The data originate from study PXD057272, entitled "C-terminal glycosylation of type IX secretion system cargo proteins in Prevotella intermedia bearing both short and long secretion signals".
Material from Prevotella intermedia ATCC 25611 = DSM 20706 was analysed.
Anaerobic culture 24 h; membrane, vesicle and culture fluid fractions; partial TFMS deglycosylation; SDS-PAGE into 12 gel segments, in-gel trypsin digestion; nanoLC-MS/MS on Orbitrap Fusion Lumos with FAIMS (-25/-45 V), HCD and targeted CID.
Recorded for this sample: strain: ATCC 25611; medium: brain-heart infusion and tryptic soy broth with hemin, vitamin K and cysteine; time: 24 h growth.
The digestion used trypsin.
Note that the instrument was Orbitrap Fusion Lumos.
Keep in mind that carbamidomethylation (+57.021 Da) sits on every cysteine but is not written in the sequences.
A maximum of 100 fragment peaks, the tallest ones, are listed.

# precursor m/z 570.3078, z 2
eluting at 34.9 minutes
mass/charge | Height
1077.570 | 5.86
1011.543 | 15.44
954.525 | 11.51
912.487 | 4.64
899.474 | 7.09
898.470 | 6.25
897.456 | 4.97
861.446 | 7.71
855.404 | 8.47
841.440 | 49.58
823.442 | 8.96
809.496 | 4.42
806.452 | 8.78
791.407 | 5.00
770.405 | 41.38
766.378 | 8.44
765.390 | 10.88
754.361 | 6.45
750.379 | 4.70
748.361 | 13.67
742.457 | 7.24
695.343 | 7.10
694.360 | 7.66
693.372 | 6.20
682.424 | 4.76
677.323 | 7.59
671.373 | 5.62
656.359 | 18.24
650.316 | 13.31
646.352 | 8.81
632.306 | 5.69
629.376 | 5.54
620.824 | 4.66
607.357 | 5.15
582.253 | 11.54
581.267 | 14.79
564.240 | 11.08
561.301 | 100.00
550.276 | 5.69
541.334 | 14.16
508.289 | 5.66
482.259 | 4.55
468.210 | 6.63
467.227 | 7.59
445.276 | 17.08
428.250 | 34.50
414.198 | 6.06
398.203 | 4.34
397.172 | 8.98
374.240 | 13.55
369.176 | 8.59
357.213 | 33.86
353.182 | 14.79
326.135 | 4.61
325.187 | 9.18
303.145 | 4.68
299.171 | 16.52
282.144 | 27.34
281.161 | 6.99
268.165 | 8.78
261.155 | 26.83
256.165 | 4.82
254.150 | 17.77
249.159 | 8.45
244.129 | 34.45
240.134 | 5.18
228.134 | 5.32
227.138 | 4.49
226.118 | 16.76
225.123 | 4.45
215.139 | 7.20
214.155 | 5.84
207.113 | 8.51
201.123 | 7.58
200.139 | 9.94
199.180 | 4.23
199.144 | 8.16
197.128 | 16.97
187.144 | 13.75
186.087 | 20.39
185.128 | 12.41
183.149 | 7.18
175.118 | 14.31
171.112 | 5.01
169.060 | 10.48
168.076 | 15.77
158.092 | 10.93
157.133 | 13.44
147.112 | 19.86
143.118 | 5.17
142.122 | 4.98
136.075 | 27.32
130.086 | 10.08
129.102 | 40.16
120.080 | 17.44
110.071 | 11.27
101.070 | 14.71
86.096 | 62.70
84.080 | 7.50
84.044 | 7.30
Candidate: [Gln->pyro-Glu]-QGLANDIALNK
Assignment confidence: 99%
Monoisotopic mass: 1138.5982 Da; Precursor error: +2.5 ppm; Bonds covered: 9 of 10; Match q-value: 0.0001; Neutral mass: 1138.601 Da
Interpreted peaks:
- 84.04: a1
- 84.08: immonium K-NH3
- 86.10: immonium L/I
- 101.07: immonium Q
- 129.10: y1-H2O
- 130.09: y1-NH3
- 143.12: GL-CO internal
- 147.11: y1
- 157.13: LA-CO internal
- 158.09: AN-CO internal
- 169.06: b2
- 171.11: GL internal
- 185.13: LA internal
- 186.09: AN internal
- 200.14: LN-CO internal
- 228.13: LN internal
- 244.13: y2-NH3
- 254.15: a3
- 261.16: y2
- 282.14: b3
- 299.17: LAN internal
- 325.19: a4
- 353.18: b4
- 357.21: y3-NH3
- 374.24: y3
- 414.20: LAND internal
- 428.25: y4-NH3
- 445.28: y4
- 467.23: b5
- 541.33: y5-NH3
- 561.30: parent-H2O^2
- 564.24: b6-H2O
- 582.25: b6
- 656.36: y6-NH3
- 677.32: b7-H2O
- 695.34: b7
- 748.36: b8-H2O
- 766.38: b8
- 770.41: y7-NH3
- 841.44: y8-NH3
- 861.45: b9-H2O
- 954.53: y9-NH3
- 1011.54: y10-NH3